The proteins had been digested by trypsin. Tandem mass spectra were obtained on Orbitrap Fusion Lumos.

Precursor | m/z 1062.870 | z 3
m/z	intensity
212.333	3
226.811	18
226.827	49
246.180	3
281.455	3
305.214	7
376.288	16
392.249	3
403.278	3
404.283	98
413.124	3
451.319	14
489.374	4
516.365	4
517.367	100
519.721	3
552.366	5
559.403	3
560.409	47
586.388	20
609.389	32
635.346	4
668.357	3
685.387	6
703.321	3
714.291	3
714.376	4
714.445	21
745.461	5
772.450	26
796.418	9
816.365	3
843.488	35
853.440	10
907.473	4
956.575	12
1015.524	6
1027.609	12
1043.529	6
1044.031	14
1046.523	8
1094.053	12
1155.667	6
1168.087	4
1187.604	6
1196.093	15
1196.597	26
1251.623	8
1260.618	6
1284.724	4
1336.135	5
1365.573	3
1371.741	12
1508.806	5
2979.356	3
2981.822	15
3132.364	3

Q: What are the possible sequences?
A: [TMTpro]-VIC[Trioxidation]QGFTGSQGTFHSEQAIAYGTK[TMTpro]
Confidence: 90%

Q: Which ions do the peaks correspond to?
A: [(305.214, "cleaved tag"), (376.288, "a1"), (404.283, "b1"), (451.319, "y1"), (489.374, "a2"), (517.367, "b2"), (552.366, "y2"), (609.389, "y3"), (668.357, "b3"), (772.450, "y4"), (796.418, "b4"), (843.488, "y5"), (853.440, "b5"), (907.473, "y14++"), (956.575, "y6"), (1027.609, "y7"), (1043.529, "y17++"), (1044.031, "y17++ isotope"), (1094.053, "y18++"), (1155.667, "y8"), (1196.093, "y20++"), (1196.597, "y20++ isotope"), (1251.623, "y21-NH3++"), (1371.741, "y10"), (1508.806, "y11")]

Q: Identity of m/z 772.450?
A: m/z 772.450 represents y4, namely the last 4 residues (YGTK), charge 1+.